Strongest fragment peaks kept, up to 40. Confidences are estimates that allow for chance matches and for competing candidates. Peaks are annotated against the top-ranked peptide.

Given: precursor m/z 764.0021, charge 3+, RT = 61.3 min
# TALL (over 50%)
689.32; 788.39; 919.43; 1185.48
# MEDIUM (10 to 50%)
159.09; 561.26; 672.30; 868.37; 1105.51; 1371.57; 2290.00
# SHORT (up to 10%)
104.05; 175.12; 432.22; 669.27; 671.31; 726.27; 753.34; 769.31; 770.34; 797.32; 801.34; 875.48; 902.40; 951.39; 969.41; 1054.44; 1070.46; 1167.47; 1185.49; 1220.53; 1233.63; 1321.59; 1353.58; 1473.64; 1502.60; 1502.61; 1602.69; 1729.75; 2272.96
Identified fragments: y6 at 788.39, y5 at 689.32, b12 at 1185.48, y7 at 919.43, precursor at 2290.00, y4 at 561.26, y8 at 1105.51, b13 at 1371.57, y5-NH3 at 672.30, b9 at 868.37, imm W at 159.09, y9 at 1220.53, b14 at 1502.61, b15^2+ at 801.34, b8 at 797.32, b10 at 969.41, b10-H2O at 951.39, b7 at 726.27, b11 at 1070.46, y3 at 432.22, y10 at 1321.59, y1 at 175.12, b6 at 669.27, imm M at 104.05, b12-H2O at 1167.47, y7-NH3 at 902.40, y5-H2O at 671.31, b16 at 1729.75
Candidate peptides:
* MGEVHDGAATTDWMVQEQER (high)
Calculated monoisotopic mass: 2288.9790 Da | Explained intensity: 93% | Bonds covered: 13 of 19 | Protein match: Elongation factor G (fusA, Q3K5Y5) | Organism: Pseudomonas fluorescens | Order not fixed by the main ion series: M1-D6, Q18-E19

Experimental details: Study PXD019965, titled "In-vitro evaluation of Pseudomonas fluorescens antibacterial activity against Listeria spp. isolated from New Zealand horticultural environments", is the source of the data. Sample origin: Pseudomonas fluorescens. Sample details: material: cells; medium: BHI broth; time: 24 h growth; extract: whole-cell lysate, tryptic digest. Digestion enzyme: trypsin. Acquired on TripleTOF 6600.